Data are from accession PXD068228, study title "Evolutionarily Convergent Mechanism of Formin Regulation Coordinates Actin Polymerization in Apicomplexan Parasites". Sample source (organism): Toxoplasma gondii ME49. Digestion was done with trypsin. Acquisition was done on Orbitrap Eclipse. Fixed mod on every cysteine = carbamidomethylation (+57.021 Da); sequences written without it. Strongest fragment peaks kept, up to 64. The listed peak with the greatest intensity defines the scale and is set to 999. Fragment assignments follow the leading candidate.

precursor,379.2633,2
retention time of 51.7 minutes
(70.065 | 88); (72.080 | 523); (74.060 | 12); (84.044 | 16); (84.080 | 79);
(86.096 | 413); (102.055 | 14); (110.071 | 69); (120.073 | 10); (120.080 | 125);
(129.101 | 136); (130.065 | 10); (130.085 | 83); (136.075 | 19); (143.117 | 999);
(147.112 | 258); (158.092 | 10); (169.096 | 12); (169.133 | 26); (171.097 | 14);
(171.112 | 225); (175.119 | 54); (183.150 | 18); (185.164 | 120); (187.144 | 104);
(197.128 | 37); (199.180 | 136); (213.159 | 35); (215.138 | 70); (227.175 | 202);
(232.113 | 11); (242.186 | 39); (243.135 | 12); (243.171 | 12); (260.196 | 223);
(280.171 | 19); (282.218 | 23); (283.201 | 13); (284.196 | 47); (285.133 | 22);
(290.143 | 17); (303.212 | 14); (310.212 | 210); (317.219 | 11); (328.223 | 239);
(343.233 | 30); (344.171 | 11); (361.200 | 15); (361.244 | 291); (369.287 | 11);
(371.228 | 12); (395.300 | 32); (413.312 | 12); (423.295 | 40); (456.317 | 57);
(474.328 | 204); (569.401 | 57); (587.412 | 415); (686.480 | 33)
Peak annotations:
147.11,y1 +K
260.20,y2 +L
361.24,y3 +T
474.33,y4 +L
587.41,y5 +L
686.48,y6 +V
171.11,b2 +AV
284.20,b3 +L
129.10,y1-H2O
130.09,y1-NH3
242.19,y2-H2O
243.17,y2-NH3
343.23,y3-H2O
456.32,y4-H2O
569.40,y5-H2O
143.12,a2
185.16,internal-VL-CO
187.14,internal-LT-CO
197.13,internal-LT-H2O
199.18,internal-LL-CO
213.16,internal-VL
215.14,internal-LT
227.18,internal-LL
310.21,internal-LLT-H2O
328.22,internal-LLT
72.08,V immonium
74.06,T immonium
84.08,K-NH3 immonium
86.10,L/I immonium
Proposed sequence: AVLLTLK, 0.99
Mods: none
Formula: C36H68N8O9
Precursor mass error: +1.5 ppm
Bonds covered: 6 of 6
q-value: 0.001
Measured neutral mass: 756.512 Da